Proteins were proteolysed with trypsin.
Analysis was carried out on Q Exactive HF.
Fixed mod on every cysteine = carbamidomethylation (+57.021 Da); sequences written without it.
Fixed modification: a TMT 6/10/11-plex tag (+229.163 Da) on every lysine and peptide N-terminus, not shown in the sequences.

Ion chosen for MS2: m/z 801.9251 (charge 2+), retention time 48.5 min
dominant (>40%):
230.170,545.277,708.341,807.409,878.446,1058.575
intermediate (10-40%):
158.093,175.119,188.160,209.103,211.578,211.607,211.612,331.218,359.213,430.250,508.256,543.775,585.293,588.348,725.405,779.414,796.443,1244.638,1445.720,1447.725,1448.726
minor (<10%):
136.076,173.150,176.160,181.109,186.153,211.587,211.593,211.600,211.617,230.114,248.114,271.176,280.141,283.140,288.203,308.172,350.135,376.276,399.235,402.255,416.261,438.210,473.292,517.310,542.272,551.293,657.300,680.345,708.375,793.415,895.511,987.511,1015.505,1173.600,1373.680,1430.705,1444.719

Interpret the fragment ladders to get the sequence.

The precursor ion (m/z 801.9251, charge 2+) has a neutral mass of 1601.836 Da.

The y-ion series, read from the C-terminus, with a start of 19.018 (water plus a proton):
y1 175.119: +156.101 = R
y2 288.203: +113.084 = L/I
y3 416.261: +128.058 = Q
y4 517.310: +101.049 = T
y5 588.348: +71.038 = A
y6 725.405: +137.057 = H
y7 796.443: +71.038 = A
y8 895.511: +99.068 = V
y9 1058.575: +163.064 = Y
y10 1173.600: +115.025 = D
y11 1244.638: +71.038 = A
Last y ion to MH+: 358.20 = E with the terminal +229.16

b series | from N-terminus | start H+ (1.007):
b1 359.213: +358.206 = E with the terminal +229.16
b2 430.250: +71.037 = A
b3 545.277: +115.027 = D
b4 708.341: +163.064 = Y
b5 807.409: +99.068 = V
b6 878.446: +71.037 = A
b7 1015.505: +137.059 = H

The match is the peptide EADYVAHATQLR. Its calculated mass is 1601.836 Da. These steps cannot tell L from I.

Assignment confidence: near certain, 99%
Fragment assignments: 136.08 = imm. Y | 158.09 = y1-NH3 | 175.12 = y1 | 181.11 = internal-AH-CO | 209.10 = internal-AH | 230.11 = internal-TQ | 230.17 = tag ion | 271.18 = y2-NH3 | 280.14 = internal-AHA | 288.20 = y2 | 308.17 = internal-VAH | 331.22 = a1 | 350.14 = internal-ADY | 359.21 = b1 | 399.24 = y3-NH3 | 402.26 = a2 | 416.26 = y3 | 430.25 = b2 | 438.21 = internal-HATQ | 508.26 = b7^2 | 517.31 = y4 | 543.78 = b8^2 | 545.28 = b3 | 585.29 = b9-H2O^2 | 588.35 = y5 | 680.35 = a4 | 708.34 = b4 | 708.38 = y6-NH3 | 725.41 = y6 | 779.41 = y7-NH3 | 793.42 = parent-NH3^2 | 796.44 = y7 | 807.41 = b5 | 878.45 = b6 | 895.51 = y8 | 987.51 = a7 | 1015.51 = b7 | 1058.58 = y9 | 1173.60 = y10 | 1244.64 = y11